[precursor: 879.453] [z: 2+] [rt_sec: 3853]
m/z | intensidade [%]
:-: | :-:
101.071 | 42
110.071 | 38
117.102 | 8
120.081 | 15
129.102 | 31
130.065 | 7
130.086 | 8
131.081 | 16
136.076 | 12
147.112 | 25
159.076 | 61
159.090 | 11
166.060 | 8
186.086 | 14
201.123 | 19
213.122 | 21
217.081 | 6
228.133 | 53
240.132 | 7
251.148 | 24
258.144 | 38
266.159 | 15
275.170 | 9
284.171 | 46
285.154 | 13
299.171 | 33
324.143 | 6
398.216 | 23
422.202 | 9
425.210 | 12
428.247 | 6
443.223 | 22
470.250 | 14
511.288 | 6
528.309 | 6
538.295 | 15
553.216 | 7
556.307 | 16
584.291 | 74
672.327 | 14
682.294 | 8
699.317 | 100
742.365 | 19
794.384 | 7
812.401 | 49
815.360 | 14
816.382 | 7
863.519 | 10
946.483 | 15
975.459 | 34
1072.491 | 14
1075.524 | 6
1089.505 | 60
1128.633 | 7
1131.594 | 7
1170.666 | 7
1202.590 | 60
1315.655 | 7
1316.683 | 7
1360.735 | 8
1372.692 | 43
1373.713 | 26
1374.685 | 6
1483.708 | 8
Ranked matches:
1) SAVQGLLNYIN(deam)NWHK, probability 95%
Formula: C80H120N22O23; Calculated mass: 1756.8897 Da; Matched intensity: 75%; Protein match: Izumo sperm-egg fusion protein 4 (IZUMO4, Q1ZYL8); Location: 165-179; Species: Homo sapiens; Residues whose order the peaks leave open: S1-A2
Identified fragments: y1 (147.112) | y2 (284.171) | y3 (470.250) | y4 (584.291) | y5 (699.317) | y6 (812.401) | y7 (975.459) | y8 (1089.505) | y9 (1202.590) | y11 (1372.692) | b2 (159.076) | b3 (258.144) | b5 (443.223) | b6 (556.307) | y1-18 (129.102) | y1-17 (130.086) | y2-18 (266.159) | y5-17 (682.294) | y12-17^2+ (742.365) | b3-18 (240.132) | b5-18 (425.210) | b6-18 (538.295) | a2 (131.081) | a6 (528.309) | internal-QG (186.086) | internal-VQ (228.133) | internal-VQG (285.154) | internal-AVQ (299.171) | internal-WH (324.143) | internal-N(deam)NWH (553.216) | immonium Q (101.071) | immonium H (110.071) | immonium Y (136.076) | immonium W (159.090)

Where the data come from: organism=Homo sapiens. Recorded for this sample: material: ejaculated spermatozoa. The peptides come from proteins digested with trypsin. The fragments were produced by HCD.